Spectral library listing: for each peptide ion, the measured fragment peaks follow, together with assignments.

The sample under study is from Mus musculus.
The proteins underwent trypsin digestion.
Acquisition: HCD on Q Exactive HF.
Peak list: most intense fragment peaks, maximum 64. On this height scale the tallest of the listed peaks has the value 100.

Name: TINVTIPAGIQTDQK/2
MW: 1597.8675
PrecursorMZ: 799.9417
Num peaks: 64
120.081 11
129.102 17 y1-H2O
136.076 15
141.102 5 PA-CO internal
147.113 6 y1
169.097 7 PA internal
171.112 7 GI internal
175.119 13
183.149 10 IP-CO internal
185.165 5
186.124 26 NV-CO internal
187.144 54 a2
197.129 6 b2-H2O
199.108 9
200.140 5 IN-CO internal
201.124 5 VT internal
211.144 6 IP internal
212.103 9
214.119 19 NV internal
215.139 29 b2
226.118 8 PAG internal
228.135 11 IN internal
245.077 9
258.145 6 y2-NH3
267.110 5
275.171 10 y2
280.166 5
297.156 46 NVT-H2O internal
298.175 5
299.173 5 GIQ internal
311.208 7
313.151 4
315.167 10 NVT internal
325.185 5
329.182 50 b3
339.203 6 IPAG internal
393.253 5
398.201 10
400.257 7 a4
410.241 15 b4-H2O
412.216 6
428.252 10 b4
456.172 6
467.264 10 PAGIQ internal
491.248 10 y4
493.278 11
494.267 7
511.288 18 b5-H2O
529.303 6 b5
539.228 5
579.328 5
606.361 6
619.306 10 y5
624.372 7 b6-H2O
683.336 21
789.411 13 y7
811.394 6
866.476 7
939.497 6 y9-H2O
940.485 7
957.500 100 y9
1070.583 9 y10
1084.566 12
1171.626 18 y11
Posterior probability: 99%